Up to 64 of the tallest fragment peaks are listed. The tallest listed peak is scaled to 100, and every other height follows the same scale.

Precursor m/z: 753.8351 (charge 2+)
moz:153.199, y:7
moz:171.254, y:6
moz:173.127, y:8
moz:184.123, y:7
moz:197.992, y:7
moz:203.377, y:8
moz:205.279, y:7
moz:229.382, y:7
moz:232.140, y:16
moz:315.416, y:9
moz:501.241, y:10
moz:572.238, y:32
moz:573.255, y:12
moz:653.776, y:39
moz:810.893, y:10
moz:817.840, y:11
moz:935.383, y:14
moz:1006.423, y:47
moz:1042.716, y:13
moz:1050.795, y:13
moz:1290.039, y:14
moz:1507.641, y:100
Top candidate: TVYHAEEVQCDGR
How sure: very likely, 90%
Modified residues: none
Elemental formula: C62H95N19O23S
Error: -0.8 ppm
Explained intensity: 42%
Bonds covered: 5 of 12
Taxon: Homo sapiens
Observed mass: 1505.656 Da
Assignments: 173.127 a2; 232.140 y2; 501.241 b4; 572.238 y10^2; 653.776 y11^2; 935.383 y8; 1006.423 y9

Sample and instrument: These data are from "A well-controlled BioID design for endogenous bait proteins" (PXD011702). Organism of origin: Homo sapiens. Sample conditions: strain: HCT116; material: cells; treatment: doxorubicin and biotin; dose: doxorubicin 1 µM; biotin 50 µM; time: 24 h; medium: McCoy's 5A with dialyzed FBS; extract: streptavidin enrichment of biotinylated proteins. Digestion protease: trypsin. The mass spectrometer used for acquisition was Q Exactive. Fragments with a clear isotope pattern were recalculated as singly charged ions.